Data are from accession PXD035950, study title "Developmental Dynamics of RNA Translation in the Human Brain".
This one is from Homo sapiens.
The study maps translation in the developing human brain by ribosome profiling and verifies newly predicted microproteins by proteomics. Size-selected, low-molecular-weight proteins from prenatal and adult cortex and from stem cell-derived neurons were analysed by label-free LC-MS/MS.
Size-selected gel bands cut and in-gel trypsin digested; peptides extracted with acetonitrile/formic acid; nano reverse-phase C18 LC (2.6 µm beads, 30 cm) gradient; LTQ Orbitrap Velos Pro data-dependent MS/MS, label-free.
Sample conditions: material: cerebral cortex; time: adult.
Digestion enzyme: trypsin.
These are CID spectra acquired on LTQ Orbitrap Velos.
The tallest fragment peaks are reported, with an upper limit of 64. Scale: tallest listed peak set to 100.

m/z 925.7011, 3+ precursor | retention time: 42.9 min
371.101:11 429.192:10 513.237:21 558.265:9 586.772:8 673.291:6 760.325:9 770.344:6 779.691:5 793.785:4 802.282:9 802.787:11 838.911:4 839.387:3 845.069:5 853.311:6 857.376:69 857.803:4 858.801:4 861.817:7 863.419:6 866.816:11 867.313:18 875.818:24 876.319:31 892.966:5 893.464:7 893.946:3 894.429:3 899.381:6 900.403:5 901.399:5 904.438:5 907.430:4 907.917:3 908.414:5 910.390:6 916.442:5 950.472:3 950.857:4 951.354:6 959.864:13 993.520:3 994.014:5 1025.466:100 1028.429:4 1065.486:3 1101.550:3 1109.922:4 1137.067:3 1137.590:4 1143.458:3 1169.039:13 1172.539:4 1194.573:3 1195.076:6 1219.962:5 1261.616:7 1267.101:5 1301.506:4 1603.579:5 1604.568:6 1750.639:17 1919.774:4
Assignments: y(4)+ at 558.265; y(5)+ at 673.291; y(6)+ at 760.325; y(7)+ at 857.376; y(7)++ at 429.192; y(9)+ at 1025.466; y(9)++ at 513.237; y(10)+ at 1172.539; y(10)++ at 586.772; b(6)+ at 770.344; b(7)+ at 899.381; b(8)+ at 1028.429; b(9)+ at 1143.458; b(13)++ at 802.282; b(14)+ at 1750.639; b(14)++ at 875.818; b(16)++ at 959.864; b(14)-H2O++ at 866.816; b(14)-NH3++ at 867.313; b(16)-H2O++ at 950.857; b(16)-NH3++ at 951.354; b(13)++ M+1 at 802.787; b(14)++ M+1 at 876.319
Suggested sequence: SYSRFEEEDDDDDFPAPSDGYYR
Confidence: highly likely
Competing matches: n/a
PTMs: none | Molecular formula: C120H159N29O48 | Mass error: -2.8 ppm | Bonds covered: 10 of 22 | Protein match: Synaptic vesicle glycoprotein 2A (SV2A, Q7L0J3) | Taxon: Homo sapiens | Measured neutral mass: 2774.081 Da | Stretches of unproven order: S1-E6, P15-A16, G20-R23